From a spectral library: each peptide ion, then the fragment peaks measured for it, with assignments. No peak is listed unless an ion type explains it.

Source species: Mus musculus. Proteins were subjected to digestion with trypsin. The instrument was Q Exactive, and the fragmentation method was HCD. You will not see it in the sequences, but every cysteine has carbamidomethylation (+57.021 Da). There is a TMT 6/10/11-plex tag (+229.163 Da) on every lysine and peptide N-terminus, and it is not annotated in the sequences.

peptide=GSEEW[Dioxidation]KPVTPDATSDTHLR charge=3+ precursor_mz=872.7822
110.072 28 H immonium
112.087 3 R-NH3 immonium
158.092 9 y1-NH3
175.119 57 y1
213.087 3 int(PD)
223.155 5 int(HL-CO)
230.170 100 intact tag
239.114 14 int(TH)
251.150 5 int(HL)
271.177 5 y2-NH3
287.192 11 b1
288.203 6 y2
346.229 6 a2
352.198 7 int(THL)
374.224 5 b2
408.235 5 y3-NH3
425.262 8 y3
475.272 10 a3
503.266 19 b3
508.299 2 y4-H2O
509.285 5 y4-NH3
526.310 94 y4
604.320 49 b6 2+
624.313 2 y5-NH3
632.308 16 b4
652.848 13 b7 2+
702.381 37 b8 2+
728.369 3 y6
743.905 11 b9-H2O 2+
752.905 19 b9 2+
822.385 8 a5
829.418 2 y7
850.377 13 b5
858.946 20 b11 2+
867.110 7 precursor-NH3 3+
882.444 2 y8-H2O
894.464 2 b12 2+
900.452 48 y8
984.507 8 y15-NH3 2+
1015.482 5 y9
1046.021 13 b15 2+
1046.517 20 b15 2+ 13C
1096.542 5 b16 2+
1112.531 25 y10
1207.634 5 b6
1213.579 10 y11
1409.701 18 y13
Assignment confidence: fairly confident

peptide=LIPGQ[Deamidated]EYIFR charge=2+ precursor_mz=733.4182
102.055 2 E immonium
112.088 3 R-NH3 immonium
120.081 12 F immonium
136.076 17 Y immonium
155.082 2 int(PG)
158.093 7 y1-NH3
175.119 26 y1
187.071 2 int(GQ[Deamidated])
230.171 100 intact tag
249.160 1 int(YI-CO)
261.160 1 int(IF)
277.155 2 int(YI)
284.124 11 int(PGQ[Deamidated])
293.114 2 int(EY)
305.161 7 y2-NH3
315.260 42 a1
316.114 2 int(GQ[Deamidated]E)
322.188 2 y2
343.255 87 b1
413.167 8 int(PGQ[Deamidated]E)
418.248 1 y3-NH3
428.344 11 a2
435.272 2 y3
456.339 39 b2
576.231 8 int(PGQ[Deamidated]EY)
598.335 14 y4
610.414 2 b4
689.316 4 int(PGQ[Deamidated]EYI)
727.378 7 y5
739.456 3 b5
868.499 9 b6
913.444 2 y7
993.476 3 y8-NH3
1003.563 1 a7
1004.569 1 a7 13C
1010.495 26 y8
1031.565 5 b7
1123.581 4 y9
1124.582 6 y9 13C
Assignment confidence: confident

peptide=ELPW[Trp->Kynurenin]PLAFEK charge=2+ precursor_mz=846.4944
120.081 1 F immonium
183.149 5 int(LP-CO)
211.144 5 int(LP)
230.171 58 intact tag
282.182 6 int(PLA)
288.135 9 int(PW[Trp->Kynurenin])
331.218 35 a1
359.213 100 b1
376.276 25 y1
401.220 1 int(LPW[Trp->Kynurenin])
429.249 2 int(PLAF)
444.303 20 a2
454.287 1 b2-H2O
472.298 46 b2
487.309 2 y2-H2O
498.270 2 int(LPW[Trp->Kynurenin]P)
505.319 13 y2
558.293 2 int(PLAFE)
569.308 2 int(PW[Trp->Kynurenin]PLA)
569.352 2 b3
652.387 17 y3
716.376 1 int(PW[Trp->Kynurenin]PLAF)
723.425 16 y4
759.425 12 b4
836.508 3 y5
856.477 1 b5
915.551 1 y6-H2O
933.562 27 y6
941.569 2 a6
969.561 3 b6
1040.600 2 b7
1106.612 3 y7-NH3
1123.632 2 y7
1220.690 10 y8
1333.770 1 y9
1334.769 2 y9 13C
Assignment confidence: fairly confident

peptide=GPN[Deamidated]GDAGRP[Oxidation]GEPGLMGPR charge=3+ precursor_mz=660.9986
102.055 4 E immonium
112.087 20 R-NH3 immonium
143.082 7 int(P[Oxidation]G-CO)
155.082 12 int(PG)
158.093 17 y1-NH3
171.077 17 int(P[Oxidation]G)
175.119 32 y1
230.170 59 intact tag
255.145 19 y2-NH3
259.197 8 a1
268.166 8 int(PGL)
272.172 5 y2
285.167 14 int(AGR)
287.192 21 b1
300.119 17 int(P[Oxidation]GE)
312.167 24 y3-NH3
329.193 9 y3
385.135 7 int(PN[Deamidated]GD)
443.208 8 y4-NH3
460.233 8 y4
478.244 10 b8 2+
499.272 76 b3
556.292 12 b4
573.318 7 y5
583.293 6 y11-NH3 2+
627.800 16 b11 2+
630.337 6 y6
655.836 100 y13 2+
671.320 87 b5
704.349 11 y14-H2O 2+
704.838 17 b13 2+
727.393 73 y7
741.860 28 y15 2+
761.381 8 b14 2+
799.380 8 b7
826.898 7 b15 2+
847.898 4 y17 2+
848.399 7 y17 2+ 13C
855.409 6 b16 2+
938.455 10 b8-NH3
1026.505 49 y10
Assignment confidence: confident